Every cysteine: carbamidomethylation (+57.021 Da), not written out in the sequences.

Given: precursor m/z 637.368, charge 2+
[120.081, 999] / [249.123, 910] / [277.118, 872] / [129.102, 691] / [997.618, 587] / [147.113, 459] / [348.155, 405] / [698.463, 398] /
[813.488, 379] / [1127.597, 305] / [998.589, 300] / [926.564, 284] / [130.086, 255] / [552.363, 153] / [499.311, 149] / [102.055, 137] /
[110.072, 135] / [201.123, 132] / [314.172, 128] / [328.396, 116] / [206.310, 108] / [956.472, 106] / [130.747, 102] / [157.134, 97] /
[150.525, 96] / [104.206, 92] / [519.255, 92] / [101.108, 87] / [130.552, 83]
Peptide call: FEALDARPVKK
Probability correct: 99%
Share of listed intensity explained: 78%; Protein match: Dehydratase large subunit (HMP0721_1963, E6MIX8); Protein positions: 6-16; Protein's organism: Pseudoramibacter alactolyticus; Order not fixed by the main ion series: F1-E2, A6-K10
Ions assigned:
[120.081, 999] = imm F / [249.123, 910] = a2 / [277.118, 872] = b2 / [129.102, 691] = y1-H2O / [997.618, 587] = y9 / [147.113, 459] = y1 / [348.155, 405] = b3 / [698.463, 398] = y6 /
[813.488, 379] = y7 / [1127.597, 305] = ? / [998.589, 300] = ? / [926.564, 284] = y8 / [130.086, 255] = y1-NH3 / [552.363, 153] = ? / [499.311, 149] = y9^2 / [102.055, 137] = imm E /
[110.072, 135] = ? / [201.123, 132] = ? / [314.172, 128] = int(EAL) / [328.396, 116] = ? / [206.310, 108] = ? / [956.472, 106] = ? / [130.747, 102] = ? / [157.134, 97] = ? /
[150.525, 96] = ? / [104.206, 92] = ? / [519.255, 92] = ? / [101.108, 87] = imm K / [130.552, 83] = ?

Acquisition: The study covers Anaerostipes caccae and Pseudoramibacter alactolyticus. Recorded for this sample: material: cells; time: mid-exponential phase. Digested with trypsin. Data were collected with HCD fragmentation on Q Exactive.